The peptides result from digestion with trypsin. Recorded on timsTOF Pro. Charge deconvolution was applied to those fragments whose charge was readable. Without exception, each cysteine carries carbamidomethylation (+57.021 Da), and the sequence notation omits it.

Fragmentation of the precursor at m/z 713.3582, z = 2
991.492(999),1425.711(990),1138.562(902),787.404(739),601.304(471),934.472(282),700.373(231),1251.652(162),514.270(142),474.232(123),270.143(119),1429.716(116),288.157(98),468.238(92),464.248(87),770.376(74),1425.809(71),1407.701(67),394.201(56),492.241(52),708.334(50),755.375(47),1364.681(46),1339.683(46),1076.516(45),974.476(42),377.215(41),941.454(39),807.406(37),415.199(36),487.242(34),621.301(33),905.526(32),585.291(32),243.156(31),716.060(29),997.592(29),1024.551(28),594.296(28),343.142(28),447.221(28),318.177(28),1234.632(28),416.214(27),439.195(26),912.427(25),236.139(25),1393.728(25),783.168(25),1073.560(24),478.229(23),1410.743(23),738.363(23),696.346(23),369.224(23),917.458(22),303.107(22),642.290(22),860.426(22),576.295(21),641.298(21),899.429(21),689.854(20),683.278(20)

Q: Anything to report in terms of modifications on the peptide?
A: No modification to report.

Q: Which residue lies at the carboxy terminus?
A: Arginine, written R.

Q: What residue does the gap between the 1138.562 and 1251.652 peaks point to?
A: The spacing of 113.090 matches leucine or isoleucine (L/I), whose residue mass is 113.084.

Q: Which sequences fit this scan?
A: SSIFGFSVSHTTR (99%)

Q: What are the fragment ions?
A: {"991.492": "y9", "1425.711": "p", "1138.562": "y10", "787.404": "y7", "601.304": "y5", "934.472": "y8", "700.373": "y6", "1251.652": "y11", "514.270": "y4", "474.232": "b5-H2O", "270.143": "b3-H2O", "288.157": "b3", "464.248": "a5", "770.376": "y7-NH3", "394.201": "y7^2", "492.241": "b5", "708.334": "b7-H2O", "974.476": "y9-NH3", "377.215": "y3", "807.406": "b8-H2O", "487.242": "y9-H2O^2", "621.301": "b6-H2O", "1234.632": "y11-NH3", "439.195": "int(FGFS)", "917.458": "y8-NH3"}

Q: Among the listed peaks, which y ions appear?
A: y3, y4, y5, y6, y7, y8, y9, y10 and y11.